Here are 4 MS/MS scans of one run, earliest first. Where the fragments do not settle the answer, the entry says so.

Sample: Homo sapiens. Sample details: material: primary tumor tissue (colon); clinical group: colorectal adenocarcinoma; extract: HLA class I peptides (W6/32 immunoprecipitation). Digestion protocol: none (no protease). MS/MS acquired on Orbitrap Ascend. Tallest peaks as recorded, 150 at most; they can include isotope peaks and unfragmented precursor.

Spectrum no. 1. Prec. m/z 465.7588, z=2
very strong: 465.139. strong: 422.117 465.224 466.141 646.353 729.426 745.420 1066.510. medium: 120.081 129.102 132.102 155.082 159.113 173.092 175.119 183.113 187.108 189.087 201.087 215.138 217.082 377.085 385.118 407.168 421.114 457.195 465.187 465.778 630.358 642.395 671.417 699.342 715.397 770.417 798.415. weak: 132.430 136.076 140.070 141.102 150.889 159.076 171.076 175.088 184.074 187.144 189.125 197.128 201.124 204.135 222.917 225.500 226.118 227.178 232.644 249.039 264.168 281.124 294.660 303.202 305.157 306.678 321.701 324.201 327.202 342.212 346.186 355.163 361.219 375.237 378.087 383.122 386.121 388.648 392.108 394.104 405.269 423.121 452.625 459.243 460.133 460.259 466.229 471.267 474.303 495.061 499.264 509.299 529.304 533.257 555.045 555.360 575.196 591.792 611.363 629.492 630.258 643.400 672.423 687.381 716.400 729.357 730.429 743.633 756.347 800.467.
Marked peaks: none made
Ranked matches: no peptide assigned

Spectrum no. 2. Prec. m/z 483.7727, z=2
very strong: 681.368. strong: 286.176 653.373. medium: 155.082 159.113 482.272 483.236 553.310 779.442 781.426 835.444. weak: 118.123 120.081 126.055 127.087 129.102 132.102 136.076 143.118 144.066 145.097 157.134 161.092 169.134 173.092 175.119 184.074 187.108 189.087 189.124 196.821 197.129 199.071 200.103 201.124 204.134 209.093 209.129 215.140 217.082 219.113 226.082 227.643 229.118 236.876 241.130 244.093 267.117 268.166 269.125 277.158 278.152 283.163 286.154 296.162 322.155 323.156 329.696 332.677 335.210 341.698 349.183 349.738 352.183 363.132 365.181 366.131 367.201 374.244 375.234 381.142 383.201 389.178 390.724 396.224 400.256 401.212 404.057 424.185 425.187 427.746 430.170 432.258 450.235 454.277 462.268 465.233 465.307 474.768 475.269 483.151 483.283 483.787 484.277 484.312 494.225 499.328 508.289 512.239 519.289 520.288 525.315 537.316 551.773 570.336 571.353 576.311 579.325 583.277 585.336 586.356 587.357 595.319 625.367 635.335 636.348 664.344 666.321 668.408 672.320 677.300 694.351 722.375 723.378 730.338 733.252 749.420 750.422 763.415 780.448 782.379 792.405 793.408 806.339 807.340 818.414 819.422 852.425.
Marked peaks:
| m/z | ion |
|---|---|
| 132.102 | y1+ +L |
| 189.124 | y2+ +G |
| 286.176 | y3+ +P |
| 286.154 | b2+ +RE |
| 383.201 | b3+ +P |
| 553.310 | b5+ +VA |
| 277.158 | b5++ |
| 681.368 | b6+ +Q |
| 835.444 | b8+ +PG |
| 268.166 | y3-H2O+ |
| 396.224 | y4-H2O+ |
| 269.125 | b2-NH3+ |
| 664.344 | b6-NH3+ |
| 332.677 | b6-NH3++ |
| 818.414 | b8-NH3+ |
| 525.315 | a5+ |
| 653.373 | a6+ |
| 474.768 | precursor-H2O++ |
| 127.087 | int. PG-CO |
| 155.082 | int. PG |
| 169.134 | int. PV-CO |
| 197.129 | int. PV |
| 200.103 | int. AQ |
| 819.422 | b8-NH3+ M+1 |
Ranked matches:
* REPVAQPGL	fairly high
Modifications: none
Theoretical neutral mass: 965.5294 Da
Matched intensity: 59%
Cleavages seen: 6 of 8
From protein: Protein TANC1 (TANC1, Q9C0D5)
Order not fixed by the main ion series: R1-E2, V4-A5

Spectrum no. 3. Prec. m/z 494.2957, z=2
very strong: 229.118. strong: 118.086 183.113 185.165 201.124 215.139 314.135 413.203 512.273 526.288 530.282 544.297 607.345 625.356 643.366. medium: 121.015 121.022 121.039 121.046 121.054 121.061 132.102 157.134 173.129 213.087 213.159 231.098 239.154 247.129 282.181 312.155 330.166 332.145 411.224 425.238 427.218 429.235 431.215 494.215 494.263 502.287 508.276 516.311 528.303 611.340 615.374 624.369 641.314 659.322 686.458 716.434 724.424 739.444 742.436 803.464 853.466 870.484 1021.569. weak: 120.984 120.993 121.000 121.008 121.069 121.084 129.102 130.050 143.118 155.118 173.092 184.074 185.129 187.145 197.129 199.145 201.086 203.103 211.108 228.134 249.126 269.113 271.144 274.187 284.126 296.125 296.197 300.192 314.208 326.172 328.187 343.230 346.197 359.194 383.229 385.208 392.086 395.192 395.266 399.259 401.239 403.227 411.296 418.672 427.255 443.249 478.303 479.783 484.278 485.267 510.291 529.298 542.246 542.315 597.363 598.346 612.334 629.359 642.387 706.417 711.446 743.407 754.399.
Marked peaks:
| m/z | ion |
|---|---|
| 118.086 | y1+ +V |
| 274.187 | y2+ +R |
| 615.374 | y5+ +LEV |
| 716.434 | y6+ +T |
| 215.139 | b2+ +LT |
| 485.267 | y4-NH3+ |
| 597.363 | y5-H2O+ |
| 598.346 | y5-NH3+ |
| 429.235 | y8-NH3++ |
| 197.129 | b2-H2O+ |
| 853.466 | b8-NH3+ |
| 187.145 | a2+ |
Ranked matches:
* LTGTLEVRV	low
* ALSTVLERV	very low
Different peptides fit this precursor.

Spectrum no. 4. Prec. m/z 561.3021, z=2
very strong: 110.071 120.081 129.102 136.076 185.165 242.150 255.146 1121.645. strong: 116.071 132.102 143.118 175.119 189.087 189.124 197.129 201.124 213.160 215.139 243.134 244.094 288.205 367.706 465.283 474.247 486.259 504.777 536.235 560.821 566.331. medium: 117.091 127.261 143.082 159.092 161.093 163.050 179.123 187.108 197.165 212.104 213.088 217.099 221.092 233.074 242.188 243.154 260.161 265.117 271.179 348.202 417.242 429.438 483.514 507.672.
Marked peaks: none made
Ranked matches: unassigned